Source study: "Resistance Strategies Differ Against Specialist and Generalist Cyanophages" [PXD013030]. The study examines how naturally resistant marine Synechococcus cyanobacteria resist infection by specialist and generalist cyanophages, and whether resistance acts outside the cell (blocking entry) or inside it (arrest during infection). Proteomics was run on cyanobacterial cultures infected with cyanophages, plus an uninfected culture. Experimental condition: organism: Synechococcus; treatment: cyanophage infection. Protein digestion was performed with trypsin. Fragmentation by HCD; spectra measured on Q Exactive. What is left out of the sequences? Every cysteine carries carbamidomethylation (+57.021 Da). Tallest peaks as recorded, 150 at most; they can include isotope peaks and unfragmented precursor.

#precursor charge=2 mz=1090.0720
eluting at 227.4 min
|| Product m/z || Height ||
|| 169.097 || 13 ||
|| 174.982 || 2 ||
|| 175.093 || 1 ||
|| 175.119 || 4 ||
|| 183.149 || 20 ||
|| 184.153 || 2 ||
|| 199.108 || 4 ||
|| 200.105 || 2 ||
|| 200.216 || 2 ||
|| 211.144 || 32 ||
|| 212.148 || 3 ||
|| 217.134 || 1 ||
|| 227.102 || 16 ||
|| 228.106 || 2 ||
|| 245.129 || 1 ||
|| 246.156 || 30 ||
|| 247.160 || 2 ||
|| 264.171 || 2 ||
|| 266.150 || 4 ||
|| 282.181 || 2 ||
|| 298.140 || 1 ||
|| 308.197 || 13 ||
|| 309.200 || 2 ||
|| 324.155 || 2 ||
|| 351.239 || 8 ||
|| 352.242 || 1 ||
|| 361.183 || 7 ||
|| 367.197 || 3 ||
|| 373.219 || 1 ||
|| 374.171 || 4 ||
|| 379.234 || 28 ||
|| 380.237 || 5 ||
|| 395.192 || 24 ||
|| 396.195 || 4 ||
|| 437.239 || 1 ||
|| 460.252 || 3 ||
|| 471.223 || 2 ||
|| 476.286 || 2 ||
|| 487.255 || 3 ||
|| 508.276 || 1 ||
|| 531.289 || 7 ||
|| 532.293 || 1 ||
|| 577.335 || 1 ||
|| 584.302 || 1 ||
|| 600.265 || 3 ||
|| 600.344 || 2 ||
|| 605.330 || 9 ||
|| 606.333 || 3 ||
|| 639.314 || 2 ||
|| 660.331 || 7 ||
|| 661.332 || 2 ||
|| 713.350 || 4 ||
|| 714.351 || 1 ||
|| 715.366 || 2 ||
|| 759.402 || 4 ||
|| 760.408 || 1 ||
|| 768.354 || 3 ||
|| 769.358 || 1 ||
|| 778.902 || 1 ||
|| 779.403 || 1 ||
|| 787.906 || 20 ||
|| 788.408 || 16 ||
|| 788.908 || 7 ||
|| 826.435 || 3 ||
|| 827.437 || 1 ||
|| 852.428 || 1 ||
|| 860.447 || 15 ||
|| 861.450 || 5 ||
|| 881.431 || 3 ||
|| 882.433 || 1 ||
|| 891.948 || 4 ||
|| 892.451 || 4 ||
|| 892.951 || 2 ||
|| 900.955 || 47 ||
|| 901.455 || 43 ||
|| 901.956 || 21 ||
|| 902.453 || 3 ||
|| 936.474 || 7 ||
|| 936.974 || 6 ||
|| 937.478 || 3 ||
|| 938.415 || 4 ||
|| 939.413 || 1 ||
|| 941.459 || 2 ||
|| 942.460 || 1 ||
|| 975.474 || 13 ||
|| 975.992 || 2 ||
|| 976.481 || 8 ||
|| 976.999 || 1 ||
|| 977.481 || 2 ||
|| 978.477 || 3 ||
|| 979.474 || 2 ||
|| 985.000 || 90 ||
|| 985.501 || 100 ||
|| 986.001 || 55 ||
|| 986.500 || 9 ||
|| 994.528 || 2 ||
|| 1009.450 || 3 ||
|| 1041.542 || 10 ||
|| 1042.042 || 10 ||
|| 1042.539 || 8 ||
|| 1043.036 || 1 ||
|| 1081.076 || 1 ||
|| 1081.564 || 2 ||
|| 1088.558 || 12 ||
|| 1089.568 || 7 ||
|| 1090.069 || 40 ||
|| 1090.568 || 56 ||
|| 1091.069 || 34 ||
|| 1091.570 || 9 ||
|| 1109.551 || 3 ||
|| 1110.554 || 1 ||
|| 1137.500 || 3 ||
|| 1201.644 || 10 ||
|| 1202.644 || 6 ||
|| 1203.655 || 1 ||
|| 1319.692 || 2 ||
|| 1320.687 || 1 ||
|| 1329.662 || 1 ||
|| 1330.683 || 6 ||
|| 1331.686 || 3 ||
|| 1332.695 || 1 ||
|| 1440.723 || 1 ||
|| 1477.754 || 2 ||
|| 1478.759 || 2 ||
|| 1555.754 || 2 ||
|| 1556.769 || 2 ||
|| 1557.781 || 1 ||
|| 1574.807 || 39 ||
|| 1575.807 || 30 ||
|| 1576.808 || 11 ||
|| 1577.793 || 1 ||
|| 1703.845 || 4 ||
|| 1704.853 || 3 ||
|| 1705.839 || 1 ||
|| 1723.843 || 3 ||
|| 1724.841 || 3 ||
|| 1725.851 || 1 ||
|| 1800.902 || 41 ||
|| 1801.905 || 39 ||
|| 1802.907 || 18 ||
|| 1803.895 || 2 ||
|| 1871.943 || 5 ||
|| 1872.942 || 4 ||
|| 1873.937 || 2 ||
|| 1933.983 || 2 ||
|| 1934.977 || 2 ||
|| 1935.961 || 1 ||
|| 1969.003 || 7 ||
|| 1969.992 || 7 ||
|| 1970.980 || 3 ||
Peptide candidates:
- PLPAPEPFELLDTVEAVDAR | 0.99
Modified residues: none; Precursor error: +3.9 ppm; Share of listed intensity explained: 93%; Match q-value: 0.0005; Measured neutral mass: 2178.129 Da; Cleavage: one end was not made by the enzyme; Residues whose order the peaks leave open: none
Ion assignments: 985.501 is y18++ M+1 | 985.000 is y18++ | 1090.568 is precursor++ M+1 | 986.001 is y18++ M+2 | 900.955 is y16++ | 901.455 is y16++ M+1 | 1800.902 is y16 | 1090.069 is precursor++ | 1574.807 is y14 | 1801.905 is y16 M+1 | 1091.069 is precursor++ M+2 | 211.144 is b2 | 246.156 is y2 | 1575.807 is y14 M+1 | 379.234 is b4 | 395.192 is int PAPE | 901.956 is y16++ M+2 | 787.906 is y14++ | 183.149 is a2 | 1802.907 is y16 M+2 | 227.102 is int PE | 788.408 is y14++ M+1 | 860.447 is y8 | 308.197 is b3 | 975.474 is y9 | 169.097 is int PA | 1576.808 is y14 M+2 | 1042.042 is y19++ M+1 | 1201.644 is y11 | 1041.542 is y19++ | 986.500 is y18++ M+3 | 605.330 is b6 | 1091.570 is precursor++ M+3 | 351.239 is a4 | 976.481 is y9 M+1 | 1042.539 is y19++ M+2 | 361.183 is y3 | 531.289 is y5 | 1969.003 is y18 | 936.474 is y17++ | 660.331 is y6 | 788.908 is y14++ M+2 | 1969.992 is y18 M+1 | 1330.683 is y12 | 936.974 is y17++ M+1 | 1202.644 is y11 M+1 | 380.237 is b4 M+1 | 861.450 is y8 M+1 | 1871.943 is y17 | 175.119 is y1 | 396.195 is int PAPE M+1 | 199.108 is int PE-CO | 1872.942 is y17 M+1 | 266.150 is int PAP | 759.402 is y7 | 374.171 is int EPF | 891.948 is y16-H2O++ | 1703.845 is y15 | 713.350 is int PEPFEL | 892.451 is y16-H2O++ M+1 | 1970.980 is y18 M+2 | 1331.686 is y12 M+1 | 487.255 is int PFEL | 600.265 is int PEPFE | 902.453 is y16++ M+3 | 1704.853 is y15 M+1 | 212.148 is b2 M+1 | 606.333 is b6 M+1 | 937.478 is y17++ M+2 | 460.252 is y4 | 1478.759 is y13 M+1 | 247.160 is y2 M+1 | 715.366 is int PFELLD | 1477.754 is y13 | 309.200 is b3 M+1 | 282.181 is int LPA | 1873.937 is y17 M+2 | 1934.977 is b18 M+1 | 1803.895 is y16 M+3 | 324.155 is int PEP | 476.286 is b5 | 975.992 is y18-H2O++ | 471.223 is int PEPF | 1319.692 is b12 | 661.332 is y6 M+1 | 892.951 is y16-H2O++ M+2 | 600.344 is int PFELL | 977.481 is y9 M+2 | 1933.983 is b18 | 639.314 is int PAPEPF | 1081.564 is precursor-NH3++ | 184.153 is a2 M+1 | 228.106 is int PE M+1 | 779.403 is y14-H2O++ M+1 | 298.140 is int APE | 1203.655 is y11 M+2 | 352.242 is a4 M+1 | 245.129 is int PF | 577.335 is a6 | 1320.687 is b12 M+1 | 532.293 is y5 M+1 | 714.351 is int PEPFEL M+1 | 778.902 is y14-H2O++ | 1043.036 is y19++ M+3 | 1332.695 is y12 M+2 | 760.408 is y7 M+1 | 217.134 is int PF-CO | 852.428 is y15++